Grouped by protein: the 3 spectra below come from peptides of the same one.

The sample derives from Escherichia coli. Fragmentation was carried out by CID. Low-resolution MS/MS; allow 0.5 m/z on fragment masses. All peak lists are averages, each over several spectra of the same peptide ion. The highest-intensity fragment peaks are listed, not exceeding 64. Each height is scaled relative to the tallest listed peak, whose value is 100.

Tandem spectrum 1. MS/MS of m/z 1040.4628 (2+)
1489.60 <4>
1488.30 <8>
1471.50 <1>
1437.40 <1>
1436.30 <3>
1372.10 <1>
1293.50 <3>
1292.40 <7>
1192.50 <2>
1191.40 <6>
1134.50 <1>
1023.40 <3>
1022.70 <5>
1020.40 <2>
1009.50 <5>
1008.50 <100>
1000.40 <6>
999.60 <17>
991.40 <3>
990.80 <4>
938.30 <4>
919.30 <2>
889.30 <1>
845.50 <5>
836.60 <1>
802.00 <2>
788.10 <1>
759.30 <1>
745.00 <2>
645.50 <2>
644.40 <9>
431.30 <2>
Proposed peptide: GM(ox)GESNPVTGNTC(cam)DNVKQR
Reliability: near certain, 99%
Interpreted peaks: 644.40 [y5], 645.50 [y5 13C], 745.00 [y13 2+], 759.30 [y6], 845.50 [y15 2+], 889.30 [b9], 919.30 [y7], 938.30 [y17 2+], 1020.40 [y8], 1191.40 [y10], 1192.50 [y10 13C], 1292.40 [y11], 1293.50 [y11 13C], 1436.30 [b14], 1437.40 [b14 13C]

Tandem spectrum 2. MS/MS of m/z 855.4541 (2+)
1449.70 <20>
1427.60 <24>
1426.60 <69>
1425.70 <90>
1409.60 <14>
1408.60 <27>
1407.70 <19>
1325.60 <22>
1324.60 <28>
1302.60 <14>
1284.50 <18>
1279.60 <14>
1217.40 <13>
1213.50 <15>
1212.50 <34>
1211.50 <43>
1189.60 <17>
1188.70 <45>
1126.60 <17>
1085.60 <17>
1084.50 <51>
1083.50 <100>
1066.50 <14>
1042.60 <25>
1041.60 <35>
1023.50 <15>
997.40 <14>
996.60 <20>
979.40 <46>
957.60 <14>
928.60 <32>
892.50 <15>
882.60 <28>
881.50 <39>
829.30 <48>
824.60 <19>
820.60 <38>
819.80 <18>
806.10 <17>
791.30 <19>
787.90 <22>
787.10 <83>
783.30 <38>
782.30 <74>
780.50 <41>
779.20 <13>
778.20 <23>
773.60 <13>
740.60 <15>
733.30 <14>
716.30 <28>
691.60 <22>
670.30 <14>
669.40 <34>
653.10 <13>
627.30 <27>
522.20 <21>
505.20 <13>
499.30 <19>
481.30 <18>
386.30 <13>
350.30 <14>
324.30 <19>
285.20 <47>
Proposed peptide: HFTLKSDVLFNFNK
Reliability: near certain, 99%
Interpreted peaks: 285.20 [b2], 386.30 [b3], 481.30 [b4-H2O], 499.30 [b4], 505.20 [y4-NH3], 522.20 [y4], 627.30 [b5], 669.40 [y5], 670.30 [y5 13C], 782.30 [y6], 783.30 [y6 13C], 787.10 [y13 2+], 829.30 [b7], 881.50 [y7], 882.60 [y7 13C], 928.60 [b8], 996.60 [y8], 997.40 [y8 13C], 1023.50 [b9-H2O], 1041.60 [b9], 1042.60 [b9 13C], 1066.50 [y9-NH3], 1083.50 [y9], 1084.50 [y9 13C], 1188.70 [b10], 1189.60 [b10 13C], 1211.50 [y10], 1212.50 [y10 13C], 1284.50 [b11-H2O], 1302.60 [b11], 1324.60 [y11], 1325.60 [y11 13C], 1407.70 [y12-H2O], 1425.70 [y12], 1426.60 [y12 13C], 1449.70 [b12]

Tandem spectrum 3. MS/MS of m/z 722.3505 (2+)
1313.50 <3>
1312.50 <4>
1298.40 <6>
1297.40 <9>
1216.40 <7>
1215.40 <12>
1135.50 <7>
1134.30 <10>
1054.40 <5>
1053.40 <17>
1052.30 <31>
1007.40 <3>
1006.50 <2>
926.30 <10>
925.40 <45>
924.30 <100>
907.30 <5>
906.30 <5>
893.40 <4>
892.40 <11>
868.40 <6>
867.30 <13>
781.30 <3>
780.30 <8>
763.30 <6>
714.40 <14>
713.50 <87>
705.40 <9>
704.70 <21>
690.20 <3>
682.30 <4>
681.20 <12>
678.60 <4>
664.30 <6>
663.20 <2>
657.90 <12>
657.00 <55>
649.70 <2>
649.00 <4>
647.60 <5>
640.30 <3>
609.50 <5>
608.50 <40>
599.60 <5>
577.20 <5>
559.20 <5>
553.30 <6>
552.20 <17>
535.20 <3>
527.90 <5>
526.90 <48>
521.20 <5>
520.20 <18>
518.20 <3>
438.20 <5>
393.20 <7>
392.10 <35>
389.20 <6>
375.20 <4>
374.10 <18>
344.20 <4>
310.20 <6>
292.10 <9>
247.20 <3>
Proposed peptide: MPYKGSVENGAYK
Reliability: near certain, 99%
Interpreted peaks: 292.10 [y2-H2O], 310.20 [y2], 374.10 [b3-H2O], 375.20 [b3-H2O 13C], 392.10 [b3], 393.20 [b3 13C], 438.20 [y4], 520.20 [b4], 521.20 [b4 13C], 526.90 [y10 2+], 535.20 [y5-NH3], 552.20 [y5], 553.30 [y5 13C], 559.20 [b5-H2O], 577.20 [b5], 608.50 [y11 2+], 657.00 [y12 2+], 663.20 [y6-H2O], 664.30 [b6], 681.20 [y6], 682.30 [y6 13C], 713.50 [precursor-H2O 2+], 780.30 [y7], 781.30 [y7 13C], 867.30 [y8], 868.40 [y8 13C], 892.40 [b8], 893.40 [b8 13C], 906.30 [y9-H2O], 924.30 [y9], 925.40 [y9 13C], 1006.50 [b9], 1052.30 [y10], 1053.40 [y10 13C], 1134.30 [b11], 1135.50 [b11 13C], 1215.40 [y11], 1216.40 [y11 13C], 1297.40 [b12], 1298.40 [b12 13C], 1312.50 [y12], 1313.50 [y12 13C]

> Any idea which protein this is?
Outer membrane protein A (ompA, P0A910).

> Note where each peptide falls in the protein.
MPYKGSVENGAYK (82-94), HFTLKSDVLFNFNK (214-227), GMGESNPVTGNTCDNVKQR (299-317).

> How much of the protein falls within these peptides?
13% of the sequence (46 out of 346 residues).